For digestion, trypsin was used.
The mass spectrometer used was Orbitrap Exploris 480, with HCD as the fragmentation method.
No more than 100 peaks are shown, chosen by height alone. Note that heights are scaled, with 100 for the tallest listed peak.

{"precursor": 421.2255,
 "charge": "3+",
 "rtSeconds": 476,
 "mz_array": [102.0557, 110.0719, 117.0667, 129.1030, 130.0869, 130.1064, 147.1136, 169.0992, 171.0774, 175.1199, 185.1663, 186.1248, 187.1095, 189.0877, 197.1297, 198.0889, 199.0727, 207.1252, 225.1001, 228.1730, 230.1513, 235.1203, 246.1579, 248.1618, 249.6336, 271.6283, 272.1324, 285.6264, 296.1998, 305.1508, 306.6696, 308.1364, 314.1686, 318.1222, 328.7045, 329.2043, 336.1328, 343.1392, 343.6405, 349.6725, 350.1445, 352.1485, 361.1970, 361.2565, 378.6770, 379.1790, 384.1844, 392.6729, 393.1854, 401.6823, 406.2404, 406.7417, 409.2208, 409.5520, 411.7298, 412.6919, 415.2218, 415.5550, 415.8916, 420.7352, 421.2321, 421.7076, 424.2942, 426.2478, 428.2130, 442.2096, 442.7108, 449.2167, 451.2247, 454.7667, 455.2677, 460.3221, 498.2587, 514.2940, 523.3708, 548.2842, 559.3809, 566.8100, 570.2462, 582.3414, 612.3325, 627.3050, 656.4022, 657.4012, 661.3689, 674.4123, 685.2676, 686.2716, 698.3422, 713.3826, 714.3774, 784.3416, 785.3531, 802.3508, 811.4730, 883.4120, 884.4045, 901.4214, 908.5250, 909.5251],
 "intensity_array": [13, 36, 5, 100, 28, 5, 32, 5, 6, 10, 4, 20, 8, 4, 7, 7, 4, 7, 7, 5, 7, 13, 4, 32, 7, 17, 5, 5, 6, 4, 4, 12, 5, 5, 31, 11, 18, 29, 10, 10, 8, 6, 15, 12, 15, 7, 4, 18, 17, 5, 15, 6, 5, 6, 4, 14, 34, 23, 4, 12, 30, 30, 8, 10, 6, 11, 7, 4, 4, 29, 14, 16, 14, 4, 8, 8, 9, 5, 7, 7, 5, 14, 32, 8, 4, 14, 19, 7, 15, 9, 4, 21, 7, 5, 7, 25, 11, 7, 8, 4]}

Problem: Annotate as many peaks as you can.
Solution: 102.0557 [a1], 110.0719 [immonium H], 129.1030 [y1-H2O], 130.0869 [y1-NH3], 130.1064 [y1-H2O iso1], 147.1136 [y1], 189.0877 [a2], 199.0727 [b2-H2O], 207.1252 [HP-CO internal], 225.1001 [SH internal], 230.1513 [y2-H2O], 235.1203 [HP internal], 248.1618 [y2], 285.6264 [b5-H2O(2+)], 328.7045 [y6-H2O(2+)], 329.2043 [y6-H2O(2+) iso1], 336.1328 [b3-H2O], 343.1392 [b6-H2O(2+)], 343.6405 [b6-H2O(2+) iso1], 352.1485 [b6(2+)], 392.6729 [b7-H2O(2+)], 401.6823 [b7(2+)], 406.2404 [y7(2+)], 406.7417 [y7(2+) iso1], 415.2218 [parent-H2O(3+)], 415.5550 [parent-H2O(3+) iso1], 415.8916 [parent-H2O(3+) iso2], 442.2096 [b8-H2O(2+)], 442.7108 [b8-H2O(2+) iso1], 449.2167 [PHDV internal], 454.7667 [y8(2+)], 455.2677 [y8(2+) iso1], 460.3221 [y4], 514.2940 [y9-H2O(2+)], 548.2842 [PHDVV internal], 559.3809 [y5], 566.8100 [y10(2+)], 570.2462 [b5-H2O], 656.4022 [y6-H2O], 657.4012 [y6-H2O iso1], 661.3689 [PHDVVI internal], 674.4123 [y6], 685.2676 [b6-H2O], 686.2716 [b6-H2O iso1], 784.3416 [b7-H2O], 802.3508 [b7], 811.4730 [y7], 883.4120 [b8-H2O], 901.4214 [b8], 908.5250 [y8], 909.5251 [y8 iso1]

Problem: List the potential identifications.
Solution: ESHPHDVVITK
Chance of being right: 99%

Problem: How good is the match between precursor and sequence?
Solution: Taking 421.2227 as the calculated m/z, the error equals +6.7 ppm.

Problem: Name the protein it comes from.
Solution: Inosine-5'-monophosphate dehydrogenase (guaB, A0A6N7IMK2, Desulfofundulus thermobenzoicus), residues 467 to 477; it is shared, with other genes numbering 1.

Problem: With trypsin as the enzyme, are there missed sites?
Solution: There are none.

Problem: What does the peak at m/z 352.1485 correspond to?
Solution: The annotation at m/z 352.1485 is b6(2+), which stands for the first 6 residues (ESHPHD), charge 2+.